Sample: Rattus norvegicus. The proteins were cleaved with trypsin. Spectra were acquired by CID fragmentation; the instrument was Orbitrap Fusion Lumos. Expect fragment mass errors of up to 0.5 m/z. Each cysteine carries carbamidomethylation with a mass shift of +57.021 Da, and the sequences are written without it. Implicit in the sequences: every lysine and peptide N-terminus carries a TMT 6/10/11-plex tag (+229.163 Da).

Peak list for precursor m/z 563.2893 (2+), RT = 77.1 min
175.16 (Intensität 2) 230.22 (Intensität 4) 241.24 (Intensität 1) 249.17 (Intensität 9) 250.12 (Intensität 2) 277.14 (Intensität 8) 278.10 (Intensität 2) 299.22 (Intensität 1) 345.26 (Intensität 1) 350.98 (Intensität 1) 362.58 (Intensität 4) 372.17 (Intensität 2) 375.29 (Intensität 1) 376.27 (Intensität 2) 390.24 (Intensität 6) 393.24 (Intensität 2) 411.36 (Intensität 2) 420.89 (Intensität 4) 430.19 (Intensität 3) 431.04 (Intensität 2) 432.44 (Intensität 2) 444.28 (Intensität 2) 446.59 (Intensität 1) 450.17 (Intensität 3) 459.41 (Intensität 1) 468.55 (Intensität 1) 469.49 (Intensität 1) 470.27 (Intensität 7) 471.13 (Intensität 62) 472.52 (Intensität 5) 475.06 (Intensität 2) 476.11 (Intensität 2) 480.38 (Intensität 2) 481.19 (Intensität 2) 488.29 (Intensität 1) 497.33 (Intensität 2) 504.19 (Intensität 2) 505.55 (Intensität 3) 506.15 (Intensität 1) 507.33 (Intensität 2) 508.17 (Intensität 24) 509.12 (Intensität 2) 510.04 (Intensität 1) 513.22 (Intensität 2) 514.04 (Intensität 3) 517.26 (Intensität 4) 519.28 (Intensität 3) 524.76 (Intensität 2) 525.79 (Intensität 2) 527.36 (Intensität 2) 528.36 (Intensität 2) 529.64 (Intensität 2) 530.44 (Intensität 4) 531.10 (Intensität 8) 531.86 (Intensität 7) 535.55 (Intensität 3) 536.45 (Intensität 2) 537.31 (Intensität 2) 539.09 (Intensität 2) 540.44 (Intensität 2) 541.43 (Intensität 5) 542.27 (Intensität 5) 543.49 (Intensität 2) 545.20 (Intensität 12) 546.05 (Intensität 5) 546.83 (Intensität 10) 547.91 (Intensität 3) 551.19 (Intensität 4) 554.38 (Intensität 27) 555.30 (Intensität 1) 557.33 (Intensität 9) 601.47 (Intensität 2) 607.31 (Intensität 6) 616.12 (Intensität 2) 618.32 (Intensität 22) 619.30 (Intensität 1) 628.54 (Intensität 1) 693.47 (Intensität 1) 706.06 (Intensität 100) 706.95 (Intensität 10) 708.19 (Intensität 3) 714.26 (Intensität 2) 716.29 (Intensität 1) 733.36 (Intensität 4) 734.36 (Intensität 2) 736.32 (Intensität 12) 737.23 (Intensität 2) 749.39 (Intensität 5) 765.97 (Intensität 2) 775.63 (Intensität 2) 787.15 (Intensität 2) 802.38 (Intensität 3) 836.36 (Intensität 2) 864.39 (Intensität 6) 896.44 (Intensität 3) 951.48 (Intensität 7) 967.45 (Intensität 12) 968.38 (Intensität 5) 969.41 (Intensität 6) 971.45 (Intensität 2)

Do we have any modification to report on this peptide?
None to report.

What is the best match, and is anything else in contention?
YDVEQSR
Match confidence: 0.99

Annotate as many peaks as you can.
- y3, 390.24
- b2, 508.17
- b2 isotope, 509.12
- y4, 519.28
- parent-H2O 2+, 554.38
- b3, 607.31
- y5, 618.32
- y5 isotope, 619.30
- y6, 733.36
- y6 isotope, 734.36
- b4, 736.32
- b4 isotope, 737.23
- b5, 864.39
- b6, 951.48

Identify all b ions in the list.
b2, b3, b4, b5 and b6.